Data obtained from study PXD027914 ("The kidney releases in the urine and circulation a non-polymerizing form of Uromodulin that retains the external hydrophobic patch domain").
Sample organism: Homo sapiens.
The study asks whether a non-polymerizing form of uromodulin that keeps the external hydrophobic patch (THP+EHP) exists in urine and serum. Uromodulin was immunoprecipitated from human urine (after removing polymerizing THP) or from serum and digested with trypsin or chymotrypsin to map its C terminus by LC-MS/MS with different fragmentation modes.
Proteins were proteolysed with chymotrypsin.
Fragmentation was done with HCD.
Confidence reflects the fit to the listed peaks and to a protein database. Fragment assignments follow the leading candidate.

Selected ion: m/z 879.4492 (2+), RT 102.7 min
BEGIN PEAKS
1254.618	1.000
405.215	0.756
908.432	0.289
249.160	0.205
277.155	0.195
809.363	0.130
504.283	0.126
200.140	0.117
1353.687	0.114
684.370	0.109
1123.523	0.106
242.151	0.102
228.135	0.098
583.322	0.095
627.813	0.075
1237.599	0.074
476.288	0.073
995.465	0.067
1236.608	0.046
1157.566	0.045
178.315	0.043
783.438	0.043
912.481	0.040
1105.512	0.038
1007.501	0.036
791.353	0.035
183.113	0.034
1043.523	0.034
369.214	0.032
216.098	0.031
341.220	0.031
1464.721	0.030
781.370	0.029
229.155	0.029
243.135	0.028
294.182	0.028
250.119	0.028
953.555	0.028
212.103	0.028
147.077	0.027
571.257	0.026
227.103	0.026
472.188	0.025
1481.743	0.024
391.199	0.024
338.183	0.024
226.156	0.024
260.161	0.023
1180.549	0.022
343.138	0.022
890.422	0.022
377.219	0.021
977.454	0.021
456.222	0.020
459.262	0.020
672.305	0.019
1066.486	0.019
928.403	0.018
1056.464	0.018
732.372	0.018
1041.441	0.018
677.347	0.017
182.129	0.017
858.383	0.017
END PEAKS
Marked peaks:
260.16 y2 +QL
583.32 y5 +HVS
684.37 y6 +T
783.44 y7 +V
912.48 y8 +E
1043.52 y9 +M
1157.57 y10 +N
1254.62 y11 +P
627.81 y11++
1353.69 y12 +V
677.35 y12++
1481.74 y13 +Q
277.16 b2 +YL
405.22 b3 +Q
504.28 b4 +V
242.15 y2-H2O
243.14 y2-NH3
1236.61 y11-H2O
1237.60 y11-NH3
1464.72 y13-NH3
732.37 y13-H2O++
249.16 a2
377.22 a3
476.29 a4
200.14 int. QV-CO
212.10 int. PN
216.10 int. SQ
228.14 int. QV
338.18 int. VTH
341.22 int. LQV
472.19 int. PNME
571.26 int. PNMEV
672.31 int. PNMEVT
Top hit: YLQVPNMEVTHVSQL [99%]
PTMs: none
Calculated monoisotopic mass: 1756.8818 Da
Intensity explained: 74%
Bond coverage: 10 of 14
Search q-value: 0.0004